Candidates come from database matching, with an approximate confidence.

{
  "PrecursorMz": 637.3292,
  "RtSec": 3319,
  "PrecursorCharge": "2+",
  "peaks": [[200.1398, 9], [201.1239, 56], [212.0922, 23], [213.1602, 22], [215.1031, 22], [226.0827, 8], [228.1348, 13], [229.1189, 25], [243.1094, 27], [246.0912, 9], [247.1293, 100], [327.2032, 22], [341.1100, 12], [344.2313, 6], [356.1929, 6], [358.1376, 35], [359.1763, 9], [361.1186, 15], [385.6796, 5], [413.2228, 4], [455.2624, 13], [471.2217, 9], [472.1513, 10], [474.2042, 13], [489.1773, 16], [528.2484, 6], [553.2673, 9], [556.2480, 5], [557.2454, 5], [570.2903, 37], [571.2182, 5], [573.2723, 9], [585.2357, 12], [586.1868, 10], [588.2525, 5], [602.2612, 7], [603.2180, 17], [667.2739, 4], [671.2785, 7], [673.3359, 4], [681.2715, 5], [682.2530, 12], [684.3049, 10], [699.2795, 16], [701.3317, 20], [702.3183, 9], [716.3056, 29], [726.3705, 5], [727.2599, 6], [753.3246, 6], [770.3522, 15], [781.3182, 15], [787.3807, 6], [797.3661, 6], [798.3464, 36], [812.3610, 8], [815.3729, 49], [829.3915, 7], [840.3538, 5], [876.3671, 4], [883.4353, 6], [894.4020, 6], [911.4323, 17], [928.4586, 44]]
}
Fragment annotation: y2 +DL at 247.1293 | b2 +VI at 213.1602 | b3 +N at 327.2032 | b4 +Q at 455.2624 | b5 +D at 570.2903 | b6 +M at 701.3317 | b7 +N at 815.3729 | b8 +L at 928.4586 | y2-H2O at 229.1189 | b5-NH3 at 553.2673 | b6-NH3 at 684.3049 | b7-H2O at 797.3661 | b7-NH3 at 798.3464 | b8-NH3 at 911.4323 | a6 at 673.3359 | a7 at 787.3807 | internal IN-CO at 200.1398 | internal VD at 215.1031 | internal IN at 228.1348 | internal NQ at 243.1094 | internal MN at 246.0912 | internal INQ at 356.1929 | internal NQD at 358.1376 | internal MNL at 359.1763 | internal DMN at 361.1186 | internal INQD at 471.2217 | internal DMNL at 474.2042 | internal NQDM at 489.1773
Potential peptides:
#1 VINQDMNLVDL (confidence 99%)
Theoretical neutral mass: 1272.6384 Da
Mass error: +4.3 ppm
Bond coverage: 8 of 10
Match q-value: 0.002
Taxon: Galleria mellonella

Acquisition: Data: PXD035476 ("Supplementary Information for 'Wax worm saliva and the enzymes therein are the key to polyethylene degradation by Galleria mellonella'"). The sample was obtained from Galleria mellonella. Recorded for this sample: material: saliva; time: larva; medium: beeswax. The enzyme used for digestion was trypsin. Source instrument: Q Exactive HF.